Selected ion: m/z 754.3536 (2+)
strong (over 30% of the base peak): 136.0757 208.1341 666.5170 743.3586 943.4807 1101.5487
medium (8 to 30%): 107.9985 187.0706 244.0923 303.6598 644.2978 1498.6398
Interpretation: GEGYGTSLVNEPER (prob. 0.90)
Calculated monoisotopic mass: 1506.6951 Da
Error: -1.6 ppm
Backbone bonds with an ion: 6 of 13
Measured neutral mass: 1506.693 Da
Order not fixed by the main ion series: G1-E2, G5-T6, S7-L8, N10-R14
Peaks accounted for: y(5) (644.2978); y(6) (743.3586); y(8) (943.4807); y(10) (1101.5487); b(2) (187.0706); b(3) (244.0923); imm Y (136.0757)

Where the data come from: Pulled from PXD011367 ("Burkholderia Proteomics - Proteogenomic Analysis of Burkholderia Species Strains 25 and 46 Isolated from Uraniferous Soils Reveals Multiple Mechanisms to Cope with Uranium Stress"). Origin (species): Burkholderia sp. H5.7(2011). Sample conditions: strain: SRS-46; genome: SAMN08567954; material: cells; treatment: untreated (no uranium); dose: 0 µM uranium; time: 1 day; medium: 4 M medium with 0.04% yeast extract. The digest was prepared with trypsin. Mass spectrometer: Q Exactive.